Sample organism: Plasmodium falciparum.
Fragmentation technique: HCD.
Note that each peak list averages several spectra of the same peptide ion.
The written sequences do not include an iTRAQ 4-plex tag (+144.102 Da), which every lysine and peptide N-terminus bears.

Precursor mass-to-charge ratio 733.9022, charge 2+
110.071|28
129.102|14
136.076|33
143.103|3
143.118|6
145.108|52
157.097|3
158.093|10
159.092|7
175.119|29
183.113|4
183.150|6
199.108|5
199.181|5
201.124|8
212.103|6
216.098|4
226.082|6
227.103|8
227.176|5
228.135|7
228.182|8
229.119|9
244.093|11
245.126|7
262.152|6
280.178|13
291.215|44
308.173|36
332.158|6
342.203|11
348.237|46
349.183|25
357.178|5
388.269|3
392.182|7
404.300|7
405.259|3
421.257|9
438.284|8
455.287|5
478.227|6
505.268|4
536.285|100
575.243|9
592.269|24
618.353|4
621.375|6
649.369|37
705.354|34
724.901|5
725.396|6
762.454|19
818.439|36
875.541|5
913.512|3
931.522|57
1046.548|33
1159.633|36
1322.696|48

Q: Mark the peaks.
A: 175.119: y1; 262.152: y2; 349.183: y3; 478.227: y4; 592.269: y5; 705.354: y6; 818.439: y7; 931.522: y8; 1046.548: y9; 1159.633: y10; 308.173: b1; 421.257: b2; 536.285: b3; 649.369: b4; 762.454: b5; 875.541: b6; 158.093: y1-NH3; 245.126: y2-NH3; 332.158: y3-NH3; 575.243: y5-NH3; 913.512: y8-H2O; 280.178: a1; 621.375: a4; 724.901: p-H2O++; 725.396: p-NH3++; 199.181: internal-LL-CO; 201.124: internal-LD-CO; 216.098: internal-NE-CO; 226.082: internal-NE-H2O; 227.176: internal-LL; 228.135: internal-IN; 229.119: internal-LD; 244.093: internal-NE; 342.203: internal-LDL; 357.178: internal-INE; 455.287: internal-LDLL; 136.076: immonium Y; 145.108: whole tag

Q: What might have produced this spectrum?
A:
1) YLDLLINESSR, 0.99

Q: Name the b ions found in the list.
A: b1, b2, b3, b4, b5 and b6.